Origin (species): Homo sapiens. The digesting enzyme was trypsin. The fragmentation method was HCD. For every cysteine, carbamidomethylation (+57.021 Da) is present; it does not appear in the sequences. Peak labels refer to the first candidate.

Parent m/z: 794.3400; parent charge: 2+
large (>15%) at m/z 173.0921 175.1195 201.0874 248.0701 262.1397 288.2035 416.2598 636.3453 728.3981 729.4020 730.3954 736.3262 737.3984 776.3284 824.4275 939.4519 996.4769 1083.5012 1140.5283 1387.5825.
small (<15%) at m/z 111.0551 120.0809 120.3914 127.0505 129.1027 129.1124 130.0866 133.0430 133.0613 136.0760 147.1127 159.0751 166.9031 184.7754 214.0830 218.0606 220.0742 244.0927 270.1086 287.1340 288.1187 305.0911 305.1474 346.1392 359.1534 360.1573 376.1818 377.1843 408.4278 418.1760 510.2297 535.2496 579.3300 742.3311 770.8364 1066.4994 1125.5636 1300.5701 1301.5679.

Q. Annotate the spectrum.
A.
  175.1195 y1 +R
  288.2035 y2 +I
  416.2598 y3 +Q
  579.3300 y4 +Y
  636.3453 y5 +G
  737.3984 y6 +T
  824.4275 y7 +S
  939.4519 y8 +N[Deamidated]
  996.4769 y9 +G
  1083.5012 y10 +S
  1140.5283 y11 +G
  1300.5701 y12 +C
  1387.5825 y13 +S
  201.0874 b2 +AE
  288.1187 b3 +S
  1066.4994 y10-NH3
  270.1086 b3-H2O
  173.0921 a2
  159.0751 TG internal
  218.0606 CG internal
  220.0742 SC-CO internal
  248.0701 SC internal
  305.0911 SCG internal
  129.1124 imm(R)
  133.0430 imm(C(cam))
  136.0760 imm(Y)
  1301.5679 y12 isotope

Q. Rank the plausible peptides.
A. AESCGSGN[Deamidated]STGYQIR
Match confidence: very high, 99%

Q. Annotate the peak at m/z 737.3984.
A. The ion y6 gives the peak at m/z 737.3984; it corresponds to the last 6 residues (TGYQIR), charge 1+.

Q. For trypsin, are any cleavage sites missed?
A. The peptide contains none.

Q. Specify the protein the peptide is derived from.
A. ATP-dependent DNA/RNA helicase DHX36 (DHX36, Q9H2U1), residues 281 to 295.

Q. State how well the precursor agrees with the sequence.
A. Using the theoretical m/z of 794.3388, one obtains an error of +1.5 ppm.